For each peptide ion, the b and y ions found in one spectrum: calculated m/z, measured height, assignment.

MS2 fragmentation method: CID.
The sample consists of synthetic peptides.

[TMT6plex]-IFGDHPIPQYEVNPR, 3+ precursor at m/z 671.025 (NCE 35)
386.215 = 70 "y3"
400.219 = 300 "b5(2+)"
448.745 = 120 "b6(2+)"
485.283 = 30 "y4"
501.754 = 509 "y8(2+)"
505.287 = 999 "b7(2+)"
606.822 = 100 "y10(2+)"
614.326 = 30 "y5"
617.843 = 20 "b9(2+)"
662.371 = 130 "b4"
699.374 = 10 "b10(2+)"
763.896 = 30 "b11(2+)"
777.389 = 90 "y6"
799.430 = 320 "b5"
870.451 = 20 "b13(2+)"
905.448 = 20 "y7"
918.978 = 10 "b14(2+)"
1002.500 = 939 "y8"
1009.567 = 130 "b7"
1115.584 = 10 "y9"
1212.637 = 20 "y10"

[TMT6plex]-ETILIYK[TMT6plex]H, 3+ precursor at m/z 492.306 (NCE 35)
156.077 = 70 "y1"
257.171 = 30 "y2(2+)"
338.703 = 100 "y3(2+)"
395.245 = 60 "y4(2+)"
451.787 = 20 "y5(2+)"
460.260 = 20 "b2"
513.335 = 110 "y2"
573.345 = 100 "b3"
660.421 = 999 "b7(2+)"
676.398 = 120 "y3"
686.429 = 200 "b4"
789.482 = 20 "y4"
799.513 = 110 "b5"
962.576 = 20 "b6"

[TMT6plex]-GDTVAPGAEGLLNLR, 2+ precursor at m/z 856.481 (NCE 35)
287.192 = 20 "b1"
402.219 = 350 "b2"
503.266 = 220 "b3"
515.330 = 20 "y4"
602.335 = 460 "b4"
628.414 = 10 "y5"
673.372 = 749 "b5"
685.436 = 340 "y6"
770.425 = 20 "b6"
814.478 = 40 "y7"
827.446 = 40 "b7"
885.515 = 30 "y8"
898.483 = 60 "b8"
942.537 = 80 "y9"
1027.526 = 200 "b9"
1039.589 = 999 "y10"
1084.547 = 70 "b10"
1110.627 = 440 "y11"
1197.631 = 60 "b11"
1209.695 = 120 "y12"
1310.743 = 430 "y13"
1424.758 = 40 "b13"
1425.770 = 50 "y14"
1537.842 = 50 "b14"

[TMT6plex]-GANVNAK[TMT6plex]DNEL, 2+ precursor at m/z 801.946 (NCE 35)
287.192 = 20 "b1"
358.229 = 30 "b2"
472.272 = 90 "b3"
557.343 = 120 "b7(2+)"
566.314 = 50 "y8(2+)"
571.340 = 70 "b4"
614.856 = 999 "b8(2+)"
623.335 = 20 "y9(2+)"
658.854 = 20 "y10(2+)"
671.878 = 120 "b9(2+)"
685.383 = 70 "b5"
736.399 = 310 "b10(2+)"
756.420 = 50 "b6"
847.472 = 50 "y5"
918.509 = 160 "y6"
1032.552 = 100 "y7"
1131.621 = 40 "y8"
1228.705 = 20 "b8"
1245.664 = 40 "y9"
1316.701 = 20 "y10"

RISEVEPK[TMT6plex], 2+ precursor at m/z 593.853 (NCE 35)
357.224 = 30 "b3"
376.276 = 170 "y1"
406.219 = 20 "b7(2+)"
459.261 = 40 "y6(2+)"
473.328 = 999 "y2"
486.267 = 280 "b4"
515.803 = 80 "y7(2+)"
602.371 = 40 "y3"
701.440 = 220 "y4"
714.378 = 500 "b6"
811.431 = 40 "b7"
830.482 = 50 "y5"
917.514 = 70 "y6"
1030.598 = 320 "y7"

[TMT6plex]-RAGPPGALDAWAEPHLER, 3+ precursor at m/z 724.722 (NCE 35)
304.162 = 10 "y2"
326.182 = 40 "y5(2+)"
354.721 = 10 "b5(2+)"
383.232 = 20 "b6(2+)"
386.271 = 20 "b1"
417.246 = 20 "y3"
418.751 = 50 "b7(2+)"
426.222 = 20 "y7(2+)"
475.293 = 100 "b8(2+)"
514.330 = 20 "b3"
519.262 = 40 "y8(2+)"
532.806 = 999 "b9(2+)"
554.305 = 60 "y4"
568.325 = 210 "b10(2+)"
611.383 = 10 "b4"
612.294 = 20 "y10(2+)"
651.357 = 470 "y5"
661.364 = 330 "b11(2+)"
668.836 = 30 "y11(2+)"
696.883 = 230 "b12(2+)"
704.354 = 300 "y12(2+)"
708.435 = 90 "b5"
732.865 = 10 "y13(2+)"
761.404 = 320 "b13(2+)"
765.457 = 20 "b6"
780.400 = 110 "y6"
781.392 = 50 "y14(2+)"
809.931 = 40 "b14(2+)"
829.918 = 40 "y15(2+)"
836.494 = 40 "b7"
851.437 = 250 "y7"
858.429 = 10 "y16(2+)"
878.460 = 80 "b15(2+)"
935.002 = 70 "b16(2+)"
949.578 = 20 "b8"
999.523 = 120 "b17(2+)"
1037.516 = 130 "y8"
1064.605 = 50 "b9"
1108.553 = 200 "y9"
1135.642 = 70 "b10"
1223.580 = 50 "y10"
1521.801 = 30 "b13"

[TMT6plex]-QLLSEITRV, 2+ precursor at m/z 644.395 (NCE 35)
274.187 = 30 "y2"
358.229 = 490 "b1"
375.235 = 40 "y3"
471.313 = 400 "b2"
488.319 = 529 "y4"
584.397 = 390 "b3"
585.856 = 929 "b8(2+)"
617.362 = 80 "y5"
671.429 = 170 "b4"
704.394 = 380 "y6"
800.472 = 999 "b5"
817.478 = 440 "y7"
913.556 = 509 "b6"
930.562 = 719 "y8"
1014.603 = 200 "b7"

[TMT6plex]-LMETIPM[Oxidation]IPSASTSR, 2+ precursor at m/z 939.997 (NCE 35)
343.254 = 110 "b1"
450.231 = 10 "y4"
474.295 = 110 "b2"
521.268 = 20 "y5"
603.337 = 270 "b3"
608.300 = 20 "y6"
703.353 = 50 "y13(2+)"
704.385 = 380 "b4"
705.353 = 350 "y7"
768.873 = 30 "y14(2+)"
817.469 = 999 "b5"
818.437 = 260 "y8"
914.522 = 50 "b6"
965.472 = 10 "y9"
1061.557 = 80 "b7"
1062.525 = 839 "y10"
1174.641 = 140 "b8"
1175.609 = 150 "y11"
1276.657 = 180 "y12"
1358.726 = 20 "b10"
1405.699 = 100 "y13"
1429.763 = 20 "b11"
1536.740 = 120 "y14"
1704.875 = 40 "b14"